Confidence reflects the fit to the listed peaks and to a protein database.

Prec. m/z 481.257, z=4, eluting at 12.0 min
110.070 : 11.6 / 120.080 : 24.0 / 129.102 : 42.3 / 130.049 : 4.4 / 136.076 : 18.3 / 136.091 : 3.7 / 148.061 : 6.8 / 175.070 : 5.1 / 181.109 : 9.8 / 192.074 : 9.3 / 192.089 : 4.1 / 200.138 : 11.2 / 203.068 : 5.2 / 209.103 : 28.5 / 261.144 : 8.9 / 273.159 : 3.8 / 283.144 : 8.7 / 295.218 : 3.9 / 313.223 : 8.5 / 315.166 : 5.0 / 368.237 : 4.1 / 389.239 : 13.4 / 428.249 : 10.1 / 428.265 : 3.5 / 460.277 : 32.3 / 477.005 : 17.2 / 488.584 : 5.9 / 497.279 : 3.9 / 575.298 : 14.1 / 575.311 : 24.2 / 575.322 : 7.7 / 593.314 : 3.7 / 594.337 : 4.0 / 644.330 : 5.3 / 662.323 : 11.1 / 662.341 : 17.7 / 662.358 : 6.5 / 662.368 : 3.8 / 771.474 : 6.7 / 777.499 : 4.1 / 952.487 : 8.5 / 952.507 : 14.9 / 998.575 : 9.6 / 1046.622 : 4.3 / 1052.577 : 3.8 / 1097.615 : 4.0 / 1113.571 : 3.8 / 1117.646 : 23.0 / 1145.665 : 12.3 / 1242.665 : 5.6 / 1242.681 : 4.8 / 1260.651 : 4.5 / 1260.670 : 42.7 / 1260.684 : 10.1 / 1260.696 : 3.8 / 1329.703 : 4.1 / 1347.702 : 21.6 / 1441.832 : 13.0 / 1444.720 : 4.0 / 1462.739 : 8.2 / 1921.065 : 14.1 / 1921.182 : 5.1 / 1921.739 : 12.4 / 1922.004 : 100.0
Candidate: AHSGKIKIYFDSDAKIE
Probability correct: 0.99
Alternatives: none in contention
Mods: none | Molecular formula: C87H136N22O27 | Calculated mass: 1920.9945 Da | Intensity explained: 61% | Bond coverage: 9 of 16 | Precursor neutral mass: 1920.999 Da | Residues whose order the peaks leave open: A1-H2, S3-I6, K7-Y9, F10-D11
Peaks accounted for:
110.070 : 11.6 [imm(H)] / 120.080 : 24.0 [imm(F)] / 129.102 : 42.3 [unassigned] / 130.049 : 4.4 [y(1)-18] / 136.076 : 18.3 [imm(Y)] / 136.091 : 3.7 [unassigned] / 148.061 : 6.8 [y(1)] / 175.070 : 5.1 [internal DS-28] / 181.109 : 9.8 [a(2)] / 192.074 : 9.3 [unassigned] / 192.089 : 4.1 [unassigned] / 200.138 : 11.2 [internal AK] / 203.068 : 5.2 [internal DS] / 209.103 : 28.5 [b(2)] / 261.144 : 8.9 [y(2)] / 273.159 : 3.8 [internal SGK] / 283.144 : 8.7 [unassigned] / 295.218 : 3.9 [unassigned] / 313.223 : 8.5 [internal AKI] / 315.166 : 5.0 [internal DAK] / 368.237 : 4.1 [unassigned] / 389.239 : 13.4 [y(3)] / 428.249 : 10.1 [internal DAKI] / 428.265 : 3.5 [unassigned] / 460.277 : 32.3 [y(4)] / 477.005 : 17.2 [p-17^4+] / 488.584 : 5.9 [unassigned] / 497.279 : 3.9 [unassigned] / 575.298 : 14.1 [y(5)] / 575.311 : 24.2 [unassigned] / 575.322 : 7.7 [unassigned] / 593.314 : 3.7 [unassigned] / 594.337 : 4.0 [b(6)] / 644.330 : 5.3 [y(6)-18] / 662.323 : 11.1 [unassigned] / 662.341 : 17.7 [y(6)] / 662.358 : 6.5 [unassigned] / 662.368 : 3.8 [unassigned] / 771.474 : 6.7 [unassigned] / 777.499 : 4.1 [unassigned] / 952.487 : 8.5 [unassigned] / 952.507 : 14.9 [unassigned] / 998.575 : 9.6 [b(9)] / 1046.622 : 4.3 [unassigned] / 1052.577 : 3.8 [unassigned] / 1097.615 : 4.0 [unassigned] / 1113.571 : 3.8 [unassigned] / 1117.646 : 23.0 [unassigned] / 1145.665 : 12.3 [unassigned] / 1242.665 : 5.6 [b(11)-18] / 1242.681 : 4.8 [unassigned] / 1260.651 : 4.5 [unassigned] / 1260.670 : 42.7 [b(11)] / 1260.684 : 10.1 [unassigned] / 1260.696 : 3.8 [unassigned] / 1329.703 : 4.1 [b(12)-18] / 1347.702 : 21.6 [b(12)] / 1441.832 : 13.0 [unassigned] / 1444.720 : 4.0 [b(13)-18] / 1462.739 : 8.2 [b(13)] / 1921.065 : 14.1 [unassigned] / 1921.182 : 5.1 [unassigned] / 1921.739 : 12.4 [unassigned] / 1922.004 : 100.0 [p]

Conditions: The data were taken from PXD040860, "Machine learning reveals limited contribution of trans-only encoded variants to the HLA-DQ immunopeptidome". organism=Homo sapiens. Prep note: protease digestion skipped. Acquisition was done on TripleTOF 5600.